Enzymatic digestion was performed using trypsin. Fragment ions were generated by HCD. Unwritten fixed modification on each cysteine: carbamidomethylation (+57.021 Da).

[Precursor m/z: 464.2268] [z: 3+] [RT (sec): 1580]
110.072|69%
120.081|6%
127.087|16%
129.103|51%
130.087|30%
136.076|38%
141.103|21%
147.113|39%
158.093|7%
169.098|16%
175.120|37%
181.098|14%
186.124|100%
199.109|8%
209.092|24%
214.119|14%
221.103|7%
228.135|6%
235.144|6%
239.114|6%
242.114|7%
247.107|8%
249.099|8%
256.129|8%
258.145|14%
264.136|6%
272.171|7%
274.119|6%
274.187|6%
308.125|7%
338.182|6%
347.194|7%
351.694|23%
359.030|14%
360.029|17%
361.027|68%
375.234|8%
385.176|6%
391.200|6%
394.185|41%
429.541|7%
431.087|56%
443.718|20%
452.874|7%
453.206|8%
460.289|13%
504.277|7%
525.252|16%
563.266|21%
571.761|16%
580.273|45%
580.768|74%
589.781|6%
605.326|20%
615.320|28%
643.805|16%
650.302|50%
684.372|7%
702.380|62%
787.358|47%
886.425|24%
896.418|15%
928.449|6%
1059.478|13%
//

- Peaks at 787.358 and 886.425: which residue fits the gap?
  The peaks are 99.067 apart, matching valine (V) with residue mass 99.068.

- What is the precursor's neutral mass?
  Neutral mass = 3 × (m/z − 1.00728) = 1389.659 Da.

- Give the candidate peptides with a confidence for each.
  NVQYVHSSEAEK [very high]

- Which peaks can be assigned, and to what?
  imm(H) = 110.07, y1-H2O = 129.10, y1-NH3 = 130.09, imm(Y) = 136.08, y1 = 147.11, a2 = 186.12, b2 = 214.12, int. VQ = 228.14, y2-H2O = 258.15, y3 = 347.19, y7-H2O++ = 385.18, int. VQY = 391.20, y7++ = 394.19, y8++ = 443.72, y9++ = 525.25, y5 = 563.27, y10-H2O++ = 580.27, y10-NH3++ = 580.77, y6 = 650.30, y7 = 787.36, y8 = 886.43

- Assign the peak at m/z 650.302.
  The ion at m/z 650.302 is y6, corresponding to the last 6 residues (SSEAEK), charge 1+.

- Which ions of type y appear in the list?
  y1, y3, y5, y6, y7, y8 and y9.

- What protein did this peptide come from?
  Extracellular matrix organizing protein FRAS1 (FRAS1, Q86XX4), residues 2270 to 2281.

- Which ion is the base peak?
  Identity of m/z 186.124: a2 - the first 2 residues (NV), charge 1+, minus CO.